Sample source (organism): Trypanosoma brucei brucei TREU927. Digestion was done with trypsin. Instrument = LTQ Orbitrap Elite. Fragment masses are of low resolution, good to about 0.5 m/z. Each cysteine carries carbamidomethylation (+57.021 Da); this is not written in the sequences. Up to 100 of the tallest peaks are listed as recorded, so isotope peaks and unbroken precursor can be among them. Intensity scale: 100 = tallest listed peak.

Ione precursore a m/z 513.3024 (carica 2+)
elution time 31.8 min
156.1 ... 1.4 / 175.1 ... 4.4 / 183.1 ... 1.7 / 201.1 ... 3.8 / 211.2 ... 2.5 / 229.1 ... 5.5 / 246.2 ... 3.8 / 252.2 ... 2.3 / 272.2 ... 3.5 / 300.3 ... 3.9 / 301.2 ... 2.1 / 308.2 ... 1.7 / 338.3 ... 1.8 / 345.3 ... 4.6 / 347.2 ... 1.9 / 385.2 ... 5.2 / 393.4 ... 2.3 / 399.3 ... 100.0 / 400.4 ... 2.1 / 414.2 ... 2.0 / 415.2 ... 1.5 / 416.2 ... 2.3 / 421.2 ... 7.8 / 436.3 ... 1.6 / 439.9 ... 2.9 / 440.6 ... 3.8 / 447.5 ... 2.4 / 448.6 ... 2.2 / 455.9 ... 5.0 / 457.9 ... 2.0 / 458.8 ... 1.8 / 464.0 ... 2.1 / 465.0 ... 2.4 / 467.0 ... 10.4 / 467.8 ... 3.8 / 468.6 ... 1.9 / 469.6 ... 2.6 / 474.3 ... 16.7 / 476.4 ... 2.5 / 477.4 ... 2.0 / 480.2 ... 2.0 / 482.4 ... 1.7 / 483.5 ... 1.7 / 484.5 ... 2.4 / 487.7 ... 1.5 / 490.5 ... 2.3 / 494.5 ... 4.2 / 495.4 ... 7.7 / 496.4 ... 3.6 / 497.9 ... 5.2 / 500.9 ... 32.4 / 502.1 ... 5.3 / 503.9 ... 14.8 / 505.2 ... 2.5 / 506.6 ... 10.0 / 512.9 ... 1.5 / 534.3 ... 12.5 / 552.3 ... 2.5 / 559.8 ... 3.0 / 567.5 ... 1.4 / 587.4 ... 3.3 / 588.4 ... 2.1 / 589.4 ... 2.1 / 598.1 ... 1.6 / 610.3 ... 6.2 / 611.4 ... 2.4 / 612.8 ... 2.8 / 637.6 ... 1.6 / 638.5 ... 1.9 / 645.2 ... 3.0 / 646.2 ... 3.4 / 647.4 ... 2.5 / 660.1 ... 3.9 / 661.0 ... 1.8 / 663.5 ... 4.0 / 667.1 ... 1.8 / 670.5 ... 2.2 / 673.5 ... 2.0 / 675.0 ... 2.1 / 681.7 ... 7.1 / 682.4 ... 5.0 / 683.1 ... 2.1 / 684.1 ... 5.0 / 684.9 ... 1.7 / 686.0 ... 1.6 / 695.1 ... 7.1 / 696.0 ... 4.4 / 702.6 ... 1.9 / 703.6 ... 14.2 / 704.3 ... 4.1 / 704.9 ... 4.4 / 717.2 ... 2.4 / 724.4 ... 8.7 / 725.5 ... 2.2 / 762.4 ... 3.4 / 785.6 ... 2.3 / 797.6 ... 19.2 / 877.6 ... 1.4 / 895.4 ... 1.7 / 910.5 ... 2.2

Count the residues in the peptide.
Residue count: 9.

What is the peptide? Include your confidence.
EVPLIEVAR (0.99)

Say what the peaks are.
175.1 y1, 201.1 a2, 211.2 b2-H2O, 246.2 y2, 345.3 y3, 399.3 y7++, 421.2 b4-H2O, 474.3 y4, 534.3 b5-H2O, 552.3 b5, 587.4 y5, 663.5 b6-H2O, 762.4 b7-H2O, 797.6 y7

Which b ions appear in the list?
b5.

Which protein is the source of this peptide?
Uncharacterized protein (Tb04.1D20.370, Q57Y20), residues 218 to 226.

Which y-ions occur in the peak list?
y1, y2, y3, y4, y5 and y7.

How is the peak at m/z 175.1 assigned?
The peak at m/z 175.1 is y1: the last residue (R), charge 1+.